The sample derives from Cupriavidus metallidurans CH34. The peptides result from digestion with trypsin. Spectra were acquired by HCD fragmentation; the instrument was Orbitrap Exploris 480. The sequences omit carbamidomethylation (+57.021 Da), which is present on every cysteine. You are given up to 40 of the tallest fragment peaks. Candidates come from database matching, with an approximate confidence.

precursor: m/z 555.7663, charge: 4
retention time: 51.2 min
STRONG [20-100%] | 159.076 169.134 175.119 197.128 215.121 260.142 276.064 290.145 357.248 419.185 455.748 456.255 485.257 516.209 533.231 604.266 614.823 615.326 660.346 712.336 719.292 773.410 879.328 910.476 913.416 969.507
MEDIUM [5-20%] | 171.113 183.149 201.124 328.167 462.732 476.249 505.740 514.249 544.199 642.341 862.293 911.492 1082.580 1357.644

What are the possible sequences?
MKPVMKPVTTDICDANEDR
Probability correct: 99%

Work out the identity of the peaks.
y1 +R at 175.119, y2 +D at 290.145, y3 +E at 419.185, y4 +N at 533.231, y5 +A at 604.266, y6 +D at 719.292, y7 +C at 879.328, b2 +MK at 260.142, b11++ at 614.823, y4-NH3 at 516.209, y7-NH3 at 862.293, internal-PV-CO at 169.134, internal-PV at 197.128, internal-VT at 201.124, internal-CD at 276.064, internal-PVM at 328.167, internal-PVTTD at 514.249, b11++ M+1 at 615.326

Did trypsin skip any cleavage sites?
Count: 0.

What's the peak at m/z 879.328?
Identity of m/z 879.328: y7 - the last 7 residues (CDANEDR), charge 1+.